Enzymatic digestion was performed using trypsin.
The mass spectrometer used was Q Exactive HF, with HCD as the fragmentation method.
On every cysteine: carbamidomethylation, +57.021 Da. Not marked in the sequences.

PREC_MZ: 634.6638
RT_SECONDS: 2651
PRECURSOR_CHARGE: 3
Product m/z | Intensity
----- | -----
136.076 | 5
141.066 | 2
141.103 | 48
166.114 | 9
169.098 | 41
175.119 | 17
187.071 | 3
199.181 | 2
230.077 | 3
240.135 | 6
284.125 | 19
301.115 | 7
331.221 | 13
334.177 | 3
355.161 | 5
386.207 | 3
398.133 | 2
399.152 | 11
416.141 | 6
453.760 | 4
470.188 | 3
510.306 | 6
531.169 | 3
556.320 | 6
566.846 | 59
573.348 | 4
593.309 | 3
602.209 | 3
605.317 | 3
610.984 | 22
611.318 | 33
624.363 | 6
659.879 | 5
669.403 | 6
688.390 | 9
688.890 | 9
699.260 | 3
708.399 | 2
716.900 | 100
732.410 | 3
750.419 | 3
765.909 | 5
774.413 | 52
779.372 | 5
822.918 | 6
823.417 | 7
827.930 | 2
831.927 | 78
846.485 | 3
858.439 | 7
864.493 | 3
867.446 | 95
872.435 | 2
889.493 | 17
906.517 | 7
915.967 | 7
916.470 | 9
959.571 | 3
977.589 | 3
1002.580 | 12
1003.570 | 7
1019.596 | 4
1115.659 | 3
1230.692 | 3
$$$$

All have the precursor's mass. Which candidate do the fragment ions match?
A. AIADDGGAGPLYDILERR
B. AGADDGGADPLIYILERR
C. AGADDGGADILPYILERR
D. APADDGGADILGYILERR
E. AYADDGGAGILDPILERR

Option D, APADDGGADILGYILERR. Tally of matched b and y ions: 5 for A, 6 for B, 6 for C, 21 for D and 5 for E.

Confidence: firm
Assigned peaks:
y1 175.119
y2 331.221
y2++ 166.114
y4 573.348
y7 906.517
y7++ 453.760
y8 1019.596
y8++ 510.306
y9++ 566.846
y10++ 624.363
y11++ 659.879
y12++ 688.390
y13++ 716.900
y14++ 774.413
y15++ 831.927
y16++ 867.446
y17++ 915.967
y17+++ 610.984
b2 169.098
b3 240.135
b4 355.161
b5 470.188
y4-NH3 556.320
y5-NH3 669.403
y7-NH3 889.493
y8-NH3 1002.580
y9-NH3 1115.659
y10-NH3 1230.692
y15-H2O++ 822.918
y15-NH3++ 823.417
y16-H2O++ 858.439
a2 141.103
internal AD 187.071
internal DGG 230.077
internal PAD 284.125
internal DGGA 301.115
internal LGY 334.177
internal PADD 399.152
immonium Y 136.076
y17+++ isotope 611.318
y12++ isotope 688.890
y17++ isotope 916.470